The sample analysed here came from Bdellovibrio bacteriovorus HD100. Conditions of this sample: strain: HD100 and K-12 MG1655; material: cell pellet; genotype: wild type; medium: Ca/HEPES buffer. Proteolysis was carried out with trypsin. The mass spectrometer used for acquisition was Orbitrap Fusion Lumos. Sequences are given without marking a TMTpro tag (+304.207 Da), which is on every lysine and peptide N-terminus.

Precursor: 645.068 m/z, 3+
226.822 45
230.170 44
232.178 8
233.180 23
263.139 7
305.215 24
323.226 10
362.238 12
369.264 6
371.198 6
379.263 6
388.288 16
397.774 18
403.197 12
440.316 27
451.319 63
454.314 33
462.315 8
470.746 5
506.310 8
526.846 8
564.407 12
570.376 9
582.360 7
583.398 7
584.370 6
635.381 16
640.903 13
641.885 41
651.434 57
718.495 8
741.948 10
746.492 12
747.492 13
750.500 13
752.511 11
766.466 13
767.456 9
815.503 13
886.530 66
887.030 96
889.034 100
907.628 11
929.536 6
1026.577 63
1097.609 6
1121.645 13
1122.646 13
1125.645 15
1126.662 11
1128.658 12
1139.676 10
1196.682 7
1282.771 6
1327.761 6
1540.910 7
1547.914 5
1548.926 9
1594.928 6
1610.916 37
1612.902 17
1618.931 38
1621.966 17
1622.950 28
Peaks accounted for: 305.215 = cleaved tag, 362.238 = b1, 397.774 = b2++, 451.319 = y1, 454.314 = b3++, 564.407 = y2, 584.370 = b5++, 641.885 = b6++, 651.434 = y3, 741.948 = b8++, 766.466 = y4, 907.628 = b3, 929.536 = y5, 1026.577 = y6, 1121.645 = y7-H2O, 1122.646 = y7-NH3, 1139.676 = y7, 1282.771 = b6
Best hit: GKLPYDSLK
Confidence: 0.99
Modified residues: only the fixed ones; Elemental formula: C71[13C]21H152N14[15N]6O23; Monoisotopic mass: 1932.1866 Da; Matched intensity: 33%; Cleavages seen: 8 of 8; Taxon: Bdellovibrio bacteriovorus; Observed mass: 1932.182 Da; Residues whose order the peaks leave open: none